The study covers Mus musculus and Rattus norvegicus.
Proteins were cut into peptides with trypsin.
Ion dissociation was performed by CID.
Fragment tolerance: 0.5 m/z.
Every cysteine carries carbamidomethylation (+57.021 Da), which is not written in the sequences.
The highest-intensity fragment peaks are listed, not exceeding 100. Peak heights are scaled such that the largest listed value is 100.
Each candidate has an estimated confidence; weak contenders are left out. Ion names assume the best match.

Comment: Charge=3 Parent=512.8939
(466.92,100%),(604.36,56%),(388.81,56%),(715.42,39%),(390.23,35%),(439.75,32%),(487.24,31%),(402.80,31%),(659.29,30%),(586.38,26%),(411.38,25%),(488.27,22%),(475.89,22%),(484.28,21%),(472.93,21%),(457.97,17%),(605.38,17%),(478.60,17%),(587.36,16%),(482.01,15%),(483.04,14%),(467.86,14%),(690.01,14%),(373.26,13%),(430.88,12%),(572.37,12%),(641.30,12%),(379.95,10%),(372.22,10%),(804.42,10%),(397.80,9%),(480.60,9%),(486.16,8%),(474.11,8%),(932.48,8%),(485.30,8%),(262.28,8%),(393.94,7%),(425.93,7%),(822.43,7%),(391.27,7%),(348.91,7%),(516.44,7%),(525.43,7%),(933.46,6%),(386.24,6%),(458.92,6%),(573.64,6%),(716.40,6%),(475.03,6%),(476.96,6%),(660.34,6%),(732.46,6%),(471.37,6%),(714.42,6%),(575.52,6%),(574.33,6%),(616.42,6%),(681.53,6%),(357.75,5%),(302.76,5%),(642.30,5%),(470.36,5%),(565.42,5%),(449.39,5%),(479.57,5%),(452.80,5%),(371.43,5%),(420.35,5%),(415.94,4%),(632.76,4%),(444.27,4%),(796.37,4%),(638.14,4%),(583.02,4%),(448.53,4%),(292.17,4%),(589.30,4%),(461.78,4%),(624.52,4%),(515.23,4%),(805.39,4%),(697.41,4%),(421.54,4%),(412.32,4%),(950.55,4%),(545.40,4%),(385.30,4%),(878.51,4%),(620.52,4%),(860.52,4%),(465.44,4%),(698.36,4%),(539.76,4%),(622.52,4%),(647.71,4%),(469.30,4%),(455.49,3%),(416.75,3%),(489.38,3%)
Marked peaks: 262.28: y2 +SR | 390.23: y3 +Q | 604.36: y5 +VD | 715.42: y6 +Q(-nh3) | 878.51: y7 +Y | 439.75: y7++ | 386.24: b3 +NRD | 515.23: b4 +E | 572.37: b5 +G | 659.29: b6 +S | 822.43: b7 +Y | 466.92: b8++ +Q(-nh3) | 372.22: y3-H2O | 373.26: y3-NH3 | 586.38: y5-H2O | 430.88: y7-H2O++ | 641.30: b6-H2O | 804.42: b7-H2O | 402.80: b7-H2O++ | 487.24: y4-H2O or a4 | 391.27: y3 13C | 605.38: y5 13C | 642.30: b6-H2O 13C | 660.34: b6 13C | 716.40: y6 13C | 805.39: b7-H2O 13C
Assignment: NRDEGSYQ(-nh3)VDQSR
Confidence: moderate, 75%